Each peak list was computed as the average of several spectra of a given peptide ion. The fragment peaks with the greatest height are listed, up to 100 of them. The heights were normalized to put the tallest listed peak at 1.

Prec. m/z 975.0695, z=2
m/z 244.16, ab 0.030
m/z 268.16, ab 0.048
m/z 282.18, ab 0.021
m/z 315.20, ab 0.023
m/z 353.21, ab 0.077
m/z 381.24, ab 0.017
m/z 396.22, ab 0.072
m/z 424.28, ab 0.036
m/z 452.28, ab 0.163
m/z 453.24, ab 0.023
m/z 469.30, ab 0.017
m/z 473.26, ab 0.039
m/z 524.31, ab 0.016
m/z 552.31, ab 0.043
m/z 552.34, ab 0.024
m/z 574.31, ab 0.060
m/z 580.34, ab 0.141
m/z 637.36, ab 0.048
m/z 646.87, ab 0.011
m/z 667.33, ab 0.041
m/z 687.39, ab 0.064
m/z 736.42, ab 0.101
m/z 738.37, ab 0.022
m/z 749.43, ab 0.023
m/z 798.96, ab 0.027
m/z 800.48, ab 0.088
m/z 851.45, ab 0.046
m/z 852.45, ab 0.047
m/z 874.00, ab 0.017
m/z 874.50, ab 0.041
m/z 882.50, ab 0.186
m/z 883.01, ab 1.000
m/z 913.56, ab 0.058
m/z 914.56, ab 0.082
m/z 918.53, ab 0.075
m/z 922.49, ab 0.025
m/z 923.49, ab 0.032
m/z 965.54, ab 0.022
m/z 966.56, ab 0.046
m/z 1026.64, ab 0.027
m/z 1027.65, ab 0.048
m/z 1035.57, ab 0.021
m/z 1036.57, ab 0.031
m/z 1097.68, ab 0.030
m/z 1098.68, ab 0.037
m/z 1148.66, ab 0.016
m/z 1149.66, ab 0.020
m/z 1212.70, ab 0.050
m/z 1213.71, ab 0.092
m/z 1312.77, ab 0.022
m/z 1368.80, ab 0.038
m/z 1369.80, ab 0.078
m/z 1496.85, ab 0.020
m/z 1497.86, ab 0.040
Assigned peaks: 244.16 (y2), 315.20 (y3), 473.26 (y5), 574.31 (y6), 687.39 (y7), 800.48 (y8), 913.56 (y9), 1026.64 (y10), 1097.68 (y11), 1212.70 (y12), 1368.80 (y14), 1497.86 (y15), 749.43 (y15²⁺), 798.96 (y16²⁺), 883.01 (y18²⁺), 918.53 (y19²⁺), 282.18 (b3), 353.21 (b4), 452.28 (b5), 852.45 (b9), 923.49 (b10), 1036.57 (b11), 1149.66 (b12), 874.00 (y18-H2O²⁺), 874.50 (y18-NH3²⁺), 424.28 (a5), 966.56 (prec-NH3²⁺), 268.16 (internal-PAV), 1098.68 (y11 isotope)
Rank 1: LAPAVQ[+0.9840]GVDALIILTSAAPK
Certainty: confident
PTMs: deamidation on Q6
Molecular formula: C89H153N21O27
Matched intensity: 65%

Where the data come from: Sample species: Zea mays. How were the ions fragmented? By CID.